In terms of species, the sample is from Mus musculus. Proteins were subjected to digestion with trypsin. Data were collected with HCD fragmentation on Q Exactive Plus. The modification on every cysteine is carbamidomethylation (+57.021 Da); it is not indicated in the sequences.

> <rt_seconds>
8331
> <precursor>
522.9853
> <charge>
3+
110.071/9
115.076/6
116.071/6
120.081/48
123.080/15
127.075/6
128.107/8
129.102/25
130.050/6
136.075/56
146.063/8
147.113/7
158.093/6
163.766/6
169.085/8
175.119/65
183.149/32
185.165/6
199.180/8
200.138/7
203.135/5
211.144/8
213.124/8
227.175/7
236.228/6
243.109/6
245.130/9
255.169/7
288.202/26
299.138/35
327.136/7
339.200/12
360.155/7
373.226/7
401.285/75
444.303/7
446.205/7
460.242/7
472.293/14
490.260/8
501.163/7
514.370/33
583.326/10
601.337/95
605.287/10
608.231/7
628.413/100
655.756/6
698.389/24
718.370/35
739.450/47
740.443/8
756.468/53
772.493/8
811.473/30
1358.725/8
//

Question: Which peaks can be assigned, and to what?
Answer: 158.093 is y1-NH3, 175.119 is y1, 183.149 is int. PL-CO, 199.180 is int. IL-CO, 211.144 is int. PL, 227.175 is int. IL, 243.109 is int. QN, 245.130 is int. LM, 288.202 is y2, 339.200 is int. PLQ, 360.155 is int. MVE, 373.226 is b3, 401.285 is y3, 472.293 is b4, 514.370 is y4, 583.326 is b5-H2O, 601.337 is b5, 628.413 is y5, 698.389 is b6, 739.450 is y6-NH3, 756.468 is y6, 811.473 is b7

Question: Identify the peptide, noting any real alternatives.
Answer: KLMVEPLQNILIR
Assignment confidence: secure, 99%
Other possibilities: none found

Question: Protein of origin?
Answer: Cullin-2 (Cul2, Q9D4H8), residues 149 to 161.

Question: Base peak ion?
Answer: The ion at m/z 628.413 is y5, corresponding to the last 5 residues (NILIR), charge 1+.

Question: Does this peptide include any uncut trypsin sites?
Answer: The chain stayed uncut after K1, which makes 1.